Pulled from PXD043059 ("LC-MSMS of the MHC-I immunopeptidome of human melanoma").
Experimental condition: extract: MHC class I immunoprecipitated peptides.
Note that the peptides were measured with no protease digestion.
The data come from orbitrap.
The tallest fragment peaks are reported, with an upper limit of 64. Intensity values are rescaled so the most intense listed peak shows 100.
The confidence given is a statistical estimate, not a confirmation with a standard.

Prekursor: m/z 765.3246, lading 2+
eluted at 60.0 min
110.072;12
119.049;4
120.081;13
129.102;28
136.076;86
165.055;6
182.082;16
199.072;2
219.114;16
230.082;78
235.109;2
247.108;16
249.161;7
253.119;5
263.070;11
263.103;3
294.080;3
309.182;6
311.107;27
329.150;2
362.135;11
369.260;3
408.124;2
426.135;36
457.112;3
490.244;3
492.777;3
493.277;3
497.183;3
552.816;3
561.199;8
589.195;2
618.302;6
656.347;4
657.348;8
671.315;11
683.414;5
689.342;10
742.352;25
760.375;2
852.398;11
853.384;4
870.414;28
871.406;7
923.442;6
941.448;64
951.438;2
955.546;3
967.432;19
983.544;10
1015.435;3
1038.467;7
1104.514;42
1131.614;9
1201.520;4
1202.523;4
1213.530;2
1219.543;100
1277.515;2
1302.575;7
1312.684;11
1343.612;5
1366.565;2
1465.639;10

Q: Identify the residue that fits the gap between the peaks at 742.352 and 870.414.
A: gap=128.062; residue=glutamine (Q); residue mass=128.059

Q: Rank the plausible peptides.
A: YM(ox)DYAQARFDAY
Match confidence: near certain

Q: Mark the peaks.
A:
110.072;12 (?)
119.049;4 (?)
120.081;13 (imm. F)
129.102;28 (?)
136.076;86 (imm. Y)
165.055;6 (?)
182.082;16 (y1)
199.072;2 (?)
219.114;16 (?)
230.082;78 (?)
235.109;2 (y2-H2O)
247.108;16 (b2-CH4SO)
249.161;7 (?)
253.119;5 (y2)
263.070;11 (internal M(ox)D)
263.103;3 (internal FD)
294.080;3 (?)
309.182;6 (?)
311.107;27 (b2)
329.150;2 (?)
362.135;11 (b3-CH4SO)
369.260;3 (?)
408.124;2 (b3-H2O)
426.135;36 (b3)
457.112;3 (?)
490.244;3 (internal ARFD)
492.777;3 (?)
493.277;3 (?)
497.183;3 (?)
552.816;3 (?)
561.199;8 (a4)
589.195;2 (b4)
618.302;6 (?)
656.347;4 (?)
657.348;8 (?)
671.315;11 (y5)
683.414;5 (?)
689.342;10 (?)
742.352;25 (y6)
760.375;2 (?)
852.398;11 (y7-H2O)
853.384;4 (y7-NH3)
870.414;28 (y7)
871.406;7 (?)
923.442;6 (y8-H2O)
941.448;64 (y8)
951.438;2 (b8-CH4SO)
955.546;3 (?)
967.432;19 (?)
983.544;10 (?)
1015.435;3 (b8)
1038.467;7 (?)
1104.514;42 (y9)
1131.614;9 (?)
1201.520;4 (y10-H2O)
1202.523;4 (y10-NH3)
1213.530;2 (b10-CH4SO)
1219.543;100 (y10)
1277.515;2 (?)
1302.575;7 (y11-CH4SO)
1312.684;11 (?)
1343.612;5 (?)
1366.565;2 (y11)
1465.639;10 (?)